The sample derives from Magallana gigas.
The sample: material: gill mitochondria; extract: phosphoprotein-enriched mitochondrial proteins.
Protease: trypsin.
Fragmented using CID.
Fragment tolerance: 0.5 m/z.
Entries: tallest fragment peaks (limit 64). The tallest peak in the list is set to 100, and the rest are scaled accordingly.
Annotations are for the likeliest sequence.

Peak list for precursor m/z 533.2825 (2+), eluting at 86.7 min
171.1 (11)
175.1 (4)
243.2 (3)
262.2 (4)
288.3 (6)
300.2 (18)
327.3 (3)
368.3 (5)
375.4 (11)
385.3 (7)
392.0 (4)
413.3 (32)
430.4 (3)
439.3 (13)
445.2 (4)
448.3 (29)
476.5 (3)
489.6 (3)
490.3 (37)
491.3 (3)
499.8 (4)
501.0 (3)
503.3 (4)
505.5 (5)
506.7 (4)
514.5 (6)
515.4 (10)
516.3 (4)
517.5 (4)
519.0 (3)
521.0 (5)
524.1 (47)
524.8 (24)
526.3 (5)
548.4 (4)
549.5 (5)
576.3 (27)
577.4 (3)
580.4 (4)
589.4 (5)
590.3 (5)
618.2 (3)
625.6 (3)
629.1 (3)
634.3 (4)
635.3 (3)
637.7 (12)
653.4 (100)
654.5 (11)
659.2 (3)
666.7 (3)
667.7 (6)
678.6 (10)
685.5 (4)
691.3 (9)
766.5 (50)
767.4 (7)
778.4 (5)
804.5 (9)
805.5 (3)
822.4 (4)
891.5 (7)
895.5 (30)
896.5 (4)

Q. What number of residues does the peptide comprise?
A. Length: 9 residues.

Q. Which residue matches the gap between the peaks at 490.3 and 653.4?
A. The spacing comes out at 163.1. That corresponds to tyrosine (Y), residue mass 163.1.

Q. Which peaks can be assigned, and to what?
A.
653.4 → y5
766.5 → y6
524.1 → prec-H2O^2+
490.3 → y4
413.3 → b4
895.5 → y7
448.3 → y7^2+
576.3 → b5
300.2 → b3
439.3 → y7-H2O^2+
654.5 → y5 isotope
375.4 → y3
171.1 → b2
691.3 → b6
767.4 → y6 isotope
891.5 → b8
288.3 → y2
778.4 → b7
175.1 → y1
896.5 → y7 isotope
548.4 → a5
491.3 → y4 isotope
577.4 → b5 isotope

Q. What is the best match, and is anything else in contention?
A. GLELYDSIR [99%]